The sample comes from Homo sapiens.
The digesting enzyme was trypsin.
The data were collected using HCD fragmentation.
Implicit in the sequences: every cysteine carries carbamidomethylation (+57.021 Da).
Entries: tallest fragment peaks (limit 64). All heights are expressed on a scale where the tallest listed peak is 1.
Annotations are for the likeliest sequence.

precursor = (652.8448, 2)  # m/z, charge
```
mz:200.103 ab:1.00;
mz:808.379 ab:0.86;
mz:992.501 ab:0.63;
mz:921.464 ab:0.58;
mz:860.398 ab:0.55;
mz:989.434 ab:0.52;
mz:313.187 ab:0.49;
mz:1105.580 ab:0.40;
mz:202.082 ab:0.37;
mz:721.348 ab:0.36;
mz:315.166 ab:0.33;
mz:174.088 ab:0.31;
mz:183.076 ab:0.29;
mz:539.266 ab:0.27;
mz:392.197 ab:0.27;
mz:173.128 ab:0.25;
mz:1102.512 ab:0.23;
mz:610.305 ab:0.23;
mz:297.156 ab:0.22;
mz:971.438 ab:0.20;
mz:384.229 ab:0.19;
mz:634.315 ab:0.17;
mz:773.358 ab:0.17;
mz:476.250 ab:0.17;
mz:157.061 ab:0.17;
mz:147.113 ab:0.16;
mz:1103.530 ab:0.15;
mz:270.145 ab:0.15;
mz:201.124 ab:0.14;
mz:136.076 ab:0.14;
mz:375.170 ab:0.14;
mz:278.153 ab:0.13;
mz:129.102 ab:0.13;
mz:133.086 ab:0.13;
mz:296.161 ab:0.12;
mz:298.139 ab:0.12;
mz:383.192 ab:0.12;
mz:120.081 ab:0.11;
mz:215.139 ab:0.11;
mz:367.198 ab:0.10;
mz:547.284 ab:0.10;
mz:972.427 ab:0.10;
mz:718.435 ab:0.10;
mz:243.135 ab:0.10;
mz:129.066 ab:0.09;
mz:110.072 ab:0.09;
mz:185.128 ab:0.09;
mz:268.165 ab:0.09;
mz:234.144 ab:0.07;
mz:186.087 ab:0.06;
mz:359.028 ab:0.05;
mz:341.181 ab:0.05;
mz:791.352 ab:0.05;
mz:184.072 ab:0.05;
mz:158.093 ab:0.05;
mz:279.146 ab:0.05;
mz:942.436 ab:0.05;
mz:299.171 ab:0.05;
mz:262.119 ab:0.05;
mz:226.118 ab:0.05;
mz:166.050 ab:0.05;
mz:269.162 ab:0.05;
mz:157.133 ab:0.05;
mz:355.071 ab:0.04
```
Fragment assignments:
147.113,y1+ +K
234.144,y2+ +S
476.250,y4+ +NQ
547.284,y5+ +A
634.315,y6+ +S
721.348,y7+ +S
808.379,y8+ +S
921.464,y9+ +L
992.501,y10+ +A
1105.580,y11+ +L
200.103,b2+ +AQ
313.187,b3+ +L
384.229,b4+ +A
129.102,y1-H2O+
791.352,y8-NH3+
183.076,b2-NH3+
296.161,b3-NH3+
367.198,b4-NH3+
157.133,LA-CO internal
158.093,AN-CO internal
173.128,LS-CO internal
185.128,LA internal
186.087,AN internal
201.124,LS internal
Hits:
* AQLALSSSANQSK [secure, 99%]
Modified residues: none | Elemental formula: C53H93N17O21 | Backbone bonds with an ion: 10 of 12 | Organism: Homo sapiens